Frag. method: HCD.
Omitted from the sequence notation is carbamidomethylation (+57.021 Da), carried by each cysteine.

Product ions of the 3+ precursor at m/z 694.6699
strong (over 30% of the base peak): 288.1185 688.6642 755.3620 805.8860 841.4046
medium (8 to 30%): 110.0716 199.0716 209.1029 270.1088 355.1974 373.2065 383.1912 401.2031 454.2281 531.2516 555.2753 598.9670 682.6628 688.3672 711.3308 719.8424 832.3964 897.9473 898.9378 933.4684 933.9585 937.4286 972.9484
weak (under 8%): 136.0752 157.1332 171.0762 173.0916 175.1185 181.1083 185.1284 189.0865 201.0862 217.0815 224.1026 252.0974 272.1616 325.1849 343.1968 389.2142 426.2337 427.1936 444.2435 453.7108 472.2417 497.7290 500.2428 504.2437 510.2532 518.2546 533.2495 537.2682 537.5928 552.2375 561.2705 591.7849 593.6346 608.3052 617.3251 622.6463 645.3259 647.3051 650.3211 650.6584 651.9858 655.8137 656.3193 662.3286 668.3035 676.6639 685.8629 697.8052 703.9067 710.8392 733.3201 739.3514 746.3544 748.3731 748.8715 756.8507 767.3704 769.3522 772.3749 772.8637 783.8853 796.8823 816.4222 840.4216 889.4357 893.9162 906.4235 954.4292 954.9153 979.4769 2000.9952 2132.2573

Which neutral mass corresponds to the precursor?
2080.988 Da, from (m/z − 1.00728) × 3.

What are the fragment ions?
[(531.2516, "y5"), (668.3035, "y6"), (769.3522, "y7"), (906.4235, "y8"), (453.7108, "y8(2+)"), (510.2532, "y9(2+)"), (591.7849, "y10(2+)"), (655.8137, "y11(2+)"), (719.8424, "y12(2+)"), (755.3620, "y13(2+)"), (805.8860, "y14(2+)"), (841.4046, "y15(2+)"), (897.9473, "y16(2+)"), (598.9670, "y16(3+)"), (933.4684, "y17(2+)"), (622.6463, "y17(3+)"), (217.0815, "b2"), (288.1185, "b3"), (401.2031, "b4"), (472.2417, "b5"), (772.3749, "b8"), (647.3051, "y11-17(2+)"), (710.8392, "y12-18(2+)"), (711.3308, "y12-17(2+)"), (746.3544, "y13-18(2+)"), (796.8823, "y14-18(2+)"), (832.3964, "y15-18(2+)"), (889.4357, "y16-17(2+)"), (199.0716, "b2-18"), (270.1088, "b3-18"), (383.1912, "b4-18"), (454.2281, "b5-18"), (555.2753, "b6-18"), (767.3704, "b14-18(2+)"), (189.0865, "a2"), (373.2065, "a4"), (444.2435, "a5"), (688.6642, "parent-18(3+)"), (157.1332, "internal AL-28"), (173.0916, "internal AT"), (185.1284, "internal AL"), (272.1616, "internal SAL"), (343.1968, "internal SALA"), (110.0716, "imm. H"), (136.0752, "imm. Y"), (656.3193, "y11(2+) isotope")]

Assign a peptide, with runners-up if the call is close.
ESALATAQQYLHTHPSGRD (99%)